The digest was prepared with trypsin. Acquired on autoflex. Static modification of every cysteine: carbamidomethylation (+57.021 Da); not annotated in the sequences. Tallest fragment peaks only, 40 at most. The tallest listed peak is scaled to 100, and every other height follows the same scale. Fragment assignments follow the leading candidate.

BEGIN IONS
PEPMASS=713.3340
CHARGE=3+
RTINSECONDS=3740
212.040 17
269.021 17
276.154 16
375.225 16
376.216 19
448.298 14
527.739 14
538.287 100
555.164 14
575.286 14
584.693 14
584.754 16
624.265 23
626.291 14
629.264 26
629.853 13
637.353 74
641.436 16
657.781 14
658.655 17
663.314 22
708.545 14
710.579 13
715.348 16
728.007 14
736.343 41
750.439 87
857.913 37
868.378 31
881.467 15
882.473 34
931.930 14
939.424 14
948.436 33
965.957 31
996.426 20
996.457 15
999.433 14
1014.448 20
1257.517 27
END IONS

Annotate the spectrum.
  276.15 y2
  375.23 y3
  538.29 y4
  629.26 b10^2+
  637.35 y5
  736.34 b6-H2O
  750.44 y6
  881.47 y7
  931.93 b15^2+
  939.42 y15-H2O^2+
  948.44 y15^2+
  996.43 b8-H2O
  996.46 b16^2+
  1014.45 b8
  1257.52 b10

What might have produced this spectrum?
ELCTHLMEENMIVYVEK
Match confidence: 99%

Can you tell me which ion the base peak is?
The ion y4 accounts for m/z 538.287: the last 4 residues (YVEK), charge 1+.

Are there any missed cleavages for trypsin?
It has none.